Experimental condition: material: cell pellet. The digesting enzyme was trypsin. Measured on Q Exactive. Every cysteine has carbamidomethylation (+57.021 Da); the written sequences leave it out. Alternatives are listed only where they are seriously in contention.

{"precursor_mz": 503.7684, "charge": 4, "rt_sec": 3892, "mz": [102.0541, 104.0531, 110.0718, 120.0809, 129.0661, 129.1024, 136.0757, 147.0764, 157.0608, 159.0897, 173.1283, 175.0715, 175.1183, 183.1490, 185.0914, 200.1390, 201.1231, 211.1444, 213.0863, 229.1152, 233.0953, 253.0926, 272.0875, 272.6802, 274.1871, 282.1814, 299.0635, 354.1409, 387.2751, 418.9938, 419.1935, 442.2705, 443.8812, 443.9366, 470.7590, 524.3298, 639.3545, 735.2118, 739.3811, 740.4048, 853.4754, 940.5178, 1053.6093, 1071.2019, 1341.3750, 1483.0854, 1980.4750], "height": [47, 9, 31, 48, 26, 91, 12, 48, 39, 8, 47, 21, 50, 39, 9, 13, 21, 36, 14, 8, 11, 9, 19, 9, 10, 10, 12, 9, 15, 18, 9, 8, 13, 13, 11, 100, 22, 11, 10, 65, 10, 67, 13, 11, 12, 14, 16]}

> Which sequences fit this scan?
SSDPLAKEMLSLTDHLVR (firm, 99%)

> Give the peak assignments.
{"imm(E)": 102.0541, "imm(M)": 104.0531, "imm(H)": 110.0718, "a2": 147.0764, "b2-H2O": 157.0608, "int(LS-CO)": 173.1283, "b2": 175.0715, "y1": 175.1183, "int(PL-CO)": 183.1490, "int(DP-CO)": 185.0914, "int(AK)": 200.1390, "int(LS)": 201.1231, "int(PL)": 211.1444, "int(DP)": 213.0863, "int(DH)": 253.0926, "b3-H2O": 272.0875, "y2": 274.1871, "int(PLA)": 282.1814, "int(TDH)": 354.1409, "y3": 387.2751, "y8++": 470.7590, "y4": 524.3298, "y5": 639.3545, "y6": 740.4048, "y7": 853.4754, "y8": 940.5178, "y9": 1053.6093}

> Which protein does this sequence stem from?
Putative 2-oxoacid-flavodoxin fused oxidoreductase:conserved protein 4Fe-4S cluster binding protein (ydbK, A0A0B7GX55, Treponema phagedenis), residues 952 to 969; it is shared, with other genes numbering 1.